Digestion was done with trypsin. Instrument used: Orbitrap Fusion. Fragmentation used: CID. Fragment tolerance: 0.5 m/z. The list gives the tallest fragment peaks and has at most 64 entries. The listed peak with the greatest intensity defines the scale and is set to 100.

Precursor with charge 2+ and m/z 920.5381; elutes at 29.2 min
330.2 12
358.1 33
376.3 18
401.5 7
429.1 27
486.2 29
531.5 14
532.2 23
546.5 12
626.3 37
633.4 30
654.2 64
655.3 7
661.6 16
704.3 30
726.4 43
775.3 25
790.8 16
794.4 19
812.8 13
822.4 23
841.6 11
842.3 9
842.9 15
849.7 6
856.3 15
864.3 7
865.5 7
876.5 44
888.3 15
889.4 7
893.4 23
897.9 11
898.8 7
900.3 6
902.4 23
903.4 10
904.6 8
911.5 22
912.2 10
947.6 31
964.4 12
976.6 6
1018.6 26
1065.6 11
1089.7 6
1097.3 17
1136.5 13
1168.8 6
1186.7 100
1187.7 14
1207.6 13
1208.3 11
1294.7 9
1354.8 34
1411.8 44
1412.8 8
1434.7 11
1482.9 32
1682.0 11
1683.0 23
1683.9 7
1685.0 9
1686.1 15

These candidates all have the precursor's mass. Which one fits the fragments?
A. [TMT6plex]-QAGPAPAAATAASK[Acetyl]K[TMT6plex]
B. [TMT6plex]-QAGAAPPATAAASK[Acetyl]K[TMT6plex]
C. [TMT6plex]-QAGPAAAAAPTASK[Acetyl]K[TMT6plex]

The peptide is [TMT6plex]-QAGPAPAAATAASK[Acetyl]K[TMT6plex] (A).

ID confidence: firm, 99%
Fragment ions:
y(1)	376.3
y(2)	546.5
y(3)	633.4
y(4)	704.3
y(6)	876.5
y(7)	947.6
y(8)	1018.6
y(9)	1089.7
y(10)	1186.7
y(12)	1354.8
y(13)	1411.8
y(14)	1482.9
b(1)	358.1
b(2)	429.1
b(3)	486.2
b(5)	654.2
b(7)	822.4
b(8)	893.4
b(9)	964.4
b(10)	1065.6
b(11)	1136.5
b(12)	1207.6
b(13)	1294.7
y(10)-H2O	1168.8
a(1)	330.2
a(5)	626.3
prec-H2O 2+	911.5
b(5) iso1	655.3
y(10) iso1	1187.7
y(13) iso1	1412.8